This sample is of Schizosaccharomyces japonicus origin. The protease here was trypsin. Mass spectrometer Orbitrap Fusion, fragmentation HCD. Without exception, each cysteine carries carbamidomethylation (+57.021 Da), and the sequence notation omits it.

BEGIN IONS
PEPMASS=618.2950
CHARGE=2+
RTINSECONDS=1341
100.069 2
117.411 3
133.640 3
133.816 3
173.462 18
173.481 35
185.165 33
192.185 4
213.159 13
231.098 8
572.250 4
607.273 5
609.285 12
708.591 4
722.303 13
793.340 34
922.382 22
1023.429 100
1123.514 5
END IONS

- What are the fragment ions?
  y5 at 607.273, y6 at 722.303, y7 at 793.340, y8 at 922.382, y9 at 1023.429, b2 at 213.159, a2 at 185.165, precursor-H2O²⁺ at 609.285, int. TE at 231.098

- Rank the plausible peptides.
  VITEADEEAMK 0.99

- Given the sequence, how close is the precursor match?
  Referenced to the computed m/z of 618.2948, the error is +0.3 ppm.

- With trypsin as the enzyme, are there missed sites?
  Missed cleavages: none.